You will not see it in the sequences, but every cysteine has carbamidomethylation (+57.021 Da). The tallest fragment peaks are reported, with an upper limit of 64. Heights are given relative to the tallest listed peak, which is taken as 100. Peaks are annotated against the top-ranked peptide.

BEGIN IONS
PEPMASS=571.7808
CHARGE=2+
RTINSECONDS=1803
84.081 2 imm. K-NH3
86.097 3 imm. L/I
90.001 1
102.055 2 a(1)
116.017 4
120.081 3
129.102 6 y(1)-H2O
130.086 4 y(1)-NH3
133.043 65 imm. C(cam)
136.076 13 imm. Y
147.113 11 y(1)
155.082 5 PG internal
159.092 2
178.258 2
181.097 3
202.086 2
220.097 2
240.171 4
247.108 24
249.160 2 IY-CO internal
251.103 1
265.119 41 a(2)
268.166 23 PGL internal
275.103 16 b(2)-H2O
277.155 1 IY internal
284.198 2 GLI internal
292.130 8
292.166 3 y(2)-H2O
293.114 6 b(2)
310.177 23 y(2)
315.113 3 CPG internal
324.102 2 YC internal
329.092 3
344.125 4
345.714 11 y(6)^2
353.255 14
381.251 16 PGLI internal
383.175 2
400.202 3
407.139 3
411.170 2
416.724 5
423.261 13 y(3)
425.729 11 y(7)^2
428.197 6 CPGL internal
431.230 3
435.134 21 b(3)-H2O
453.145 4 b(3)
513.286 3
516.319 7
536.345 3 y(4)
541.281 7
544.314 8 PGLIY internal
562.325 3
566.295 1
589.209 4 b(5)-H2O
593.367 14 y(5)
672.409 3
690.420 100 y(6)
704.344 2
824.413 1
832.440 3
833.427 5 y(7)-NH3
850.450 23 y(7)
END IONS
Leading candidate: EYCPGLIYK (prob. 99%)
Molecular formula: C53H79N11O15S | Error: -0.6 ppm | Bonds covered: 7 of 8 | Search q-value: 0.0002 | From protein: Acyl-CoA dehydrogenase family member 10 (ACAD10, Q6JQN1) | Protein positions: 364-372 | Protein's organism: Homo sapiens | Observed mass: 1141.547 Da | Termini: one end was not made by the enzyme

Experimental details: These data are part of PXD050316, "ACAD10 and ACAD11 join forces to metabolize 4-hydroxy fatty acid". Organism: Homo sapiens. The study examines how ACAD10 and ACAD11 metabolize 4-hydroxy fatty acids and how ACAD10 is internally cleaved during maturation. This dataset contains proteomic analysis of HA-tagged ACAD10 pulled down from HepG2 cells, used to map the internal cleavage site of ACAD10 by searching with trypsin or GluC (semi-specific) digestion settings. The digestion used trypsin. The spectra come from Orbitrap Fusion Lumos, and fragmentation was by HCD.